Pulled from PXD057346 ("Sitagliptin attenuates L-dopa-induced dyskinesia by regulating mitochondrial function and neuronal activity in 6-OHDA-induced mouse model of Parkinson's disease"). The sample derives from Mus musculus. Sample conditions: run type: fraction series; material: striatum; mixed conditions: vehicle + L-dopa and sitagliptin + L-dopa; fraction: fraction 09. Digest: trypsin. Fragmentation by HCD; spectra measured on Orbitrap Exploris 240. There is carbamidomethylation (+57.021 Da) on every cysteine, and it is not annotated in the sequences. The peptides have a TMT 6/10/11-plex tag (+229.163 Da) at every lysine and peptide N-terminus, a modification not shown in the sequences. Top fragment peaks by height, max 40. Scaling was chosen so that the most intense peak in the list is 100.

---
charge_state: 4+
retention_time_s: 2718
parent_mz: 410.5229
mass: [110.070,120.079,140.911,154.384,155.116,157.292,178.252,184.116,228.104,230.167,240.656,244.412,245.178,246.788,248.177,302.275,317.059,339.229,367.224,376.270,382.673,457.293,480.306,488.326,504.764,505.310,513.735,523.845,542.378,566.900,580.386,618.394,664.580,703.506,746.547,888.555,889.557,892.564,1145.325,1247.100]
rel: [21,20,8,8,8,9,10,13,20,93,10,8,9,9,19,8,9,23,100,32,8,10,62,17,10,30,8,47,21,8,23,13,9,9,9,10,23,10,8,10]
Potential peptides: {"HILAKLEK": "firm"}
Backbone bonds with an ion: 7 of 7 | Order taken from the database: none
Peak assignments: 110.07 is immonium H, 184.12 is b1²⁺, 230.17 is tag ion, 240.66 is b2²⁺, 339.23 is a1, 367.22 is b1, 376.27 is y1, 480.31 is b2, 488.33 is y4²⁺, 505.31 is y2, 523.85 is y5²⁺, 542.38 is int LAK, 580.39 is y6²⁺, 618.39 is y3